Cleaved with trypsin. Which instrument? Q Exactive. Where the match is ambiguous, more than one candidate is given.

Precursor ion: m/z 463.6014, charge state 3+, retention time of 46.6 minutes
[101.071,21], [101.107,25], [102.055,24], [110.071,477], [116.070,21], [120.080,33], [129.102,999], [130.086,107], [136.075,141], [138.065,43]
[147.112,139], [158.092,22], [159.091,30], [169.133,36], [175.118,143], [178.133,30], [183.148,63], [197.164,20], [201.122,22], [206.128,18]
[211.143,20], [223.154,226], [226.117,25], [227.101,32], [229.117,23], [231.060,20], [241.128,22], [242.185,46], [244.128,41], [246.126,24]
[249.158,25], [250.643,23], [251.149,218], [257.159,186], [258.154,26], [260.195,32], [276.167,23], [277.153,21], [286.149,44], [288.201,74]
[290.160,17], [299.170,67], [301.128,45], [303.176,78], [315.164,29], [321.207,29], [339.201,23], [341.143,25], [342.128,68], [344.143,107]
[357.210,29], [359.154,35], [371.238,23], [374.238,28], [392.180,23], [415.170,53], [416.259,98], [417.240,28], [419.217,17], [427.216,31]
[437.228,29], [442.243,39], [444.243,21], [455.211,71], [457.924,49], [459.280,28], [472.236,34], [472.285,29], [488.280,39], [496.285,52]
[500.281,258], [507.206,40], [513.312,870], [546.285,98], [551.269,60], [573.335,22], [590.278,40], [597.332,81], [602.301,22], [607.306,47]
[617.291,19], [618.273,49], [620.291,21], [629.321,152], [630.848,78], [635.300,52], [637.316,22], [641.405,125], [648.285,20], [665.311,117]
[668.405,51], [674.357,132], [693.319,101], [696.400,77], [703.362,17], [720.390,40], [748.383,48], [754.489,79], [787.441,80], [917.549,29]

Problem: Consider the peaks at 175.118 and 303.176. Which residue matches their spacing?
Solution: The observed gap, 128.058, agrees with the residue mass of glutamine (Q), 128.059.

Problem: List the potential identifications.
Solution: KDDLYLKPIQR (99%)

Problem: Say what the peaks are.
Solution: Q immonium 101.07, a1 101.11, Y immonium 136.08, y1-NH3 158.09, y1 175.12, b2-H2O 226.12, b2-NH3 227.10, b2 244.13, y4++ 257.16, y2-NH3 286.15, y2 303.18, y5++ 321.21, int. PIQ 339.20, b3-H2O 341.14, b3-NH3 342.13, int. DDL 344.14, b3 359.15, int. DLY 392.18, y3 416.26, a4 444.24, b4-NH3 455.21, precursor-NH3+++ 457.92, y7++ 459.28, b4 472.24, y4-NH3 496.29, int. DDLY 507.21, y4 513.31, y9++ 573.34, a5 607.31, b5-H2O 617.29, b5-NH3 618.27, y10++ 630.85, b5 635.30, y5 641.41, a6 720.39, b6 748.38, y6 754.49, y7 917.55
Another precursor seems to contribute: HLWNNIK/2 at m/z 462.76, with y1 147.11, b2 251.15, y2 260.20, y3 374.24, b3 437.23, y4 488.28, b4 551.27, b5 665.31, y5 674.36, y6 787.44